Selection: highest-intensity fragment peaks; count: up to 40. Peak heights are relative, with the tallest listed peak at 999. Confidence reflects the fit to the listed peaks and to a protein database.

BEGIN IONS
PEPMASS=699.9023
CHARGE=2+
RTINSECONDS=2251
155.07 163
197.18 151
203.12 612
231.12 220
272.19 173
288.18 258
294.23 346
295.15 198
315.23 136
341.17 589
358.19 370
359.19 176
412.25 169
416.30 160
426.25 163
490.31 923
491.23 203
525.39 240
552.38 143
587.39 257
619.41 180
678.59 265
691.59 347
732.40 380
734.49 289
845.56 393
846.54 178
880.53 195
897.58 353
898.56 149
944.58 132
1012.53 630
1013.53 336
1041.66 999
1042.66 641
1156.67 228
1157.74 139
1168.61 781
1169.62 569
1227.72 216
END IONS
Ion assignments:
y9	1041.66
y4	490.31
y9+i	1042.66
b3-17	341.17
y7	845.56
y6	732.40
b3	358.19
y2	294.23
y10	1156.67
y11	1227.72
y4+i	491.23
y5	619.41
y7+i	846.54
y10+i	1157.74
y8	944.58
Top candidate: [Carbamyl]-KADPVILEPVFK
Certainty: 0.90
Runners-up: none in contention
PTMs: carbamylation on the N-terminus; Formula: C66H107N15O18; Intensity explained: 45%; Observed mass: 1397.790 Da

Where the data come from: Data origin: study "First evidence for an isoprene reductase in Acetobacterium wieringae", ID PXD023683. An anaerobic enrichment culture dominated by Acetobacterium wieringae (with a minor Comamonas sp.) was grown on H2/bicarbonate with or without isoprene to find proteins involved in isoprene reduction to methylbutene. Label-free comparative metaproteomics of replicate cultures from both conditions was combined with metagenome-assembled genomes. Sample details: organism: enrichment culture (Acetobacterium wieringae and Comamonas sp.); material: cells; medium: H2/bicarbonate minimal medium; treatment: no isoprene; time: 10 days. Cleavage enzyme: trypsin. The instrument in this experiment was Orbitrap Fusion Lumos; ions were fragmented by HCD. Fragment tolerance: 0.5 m/z.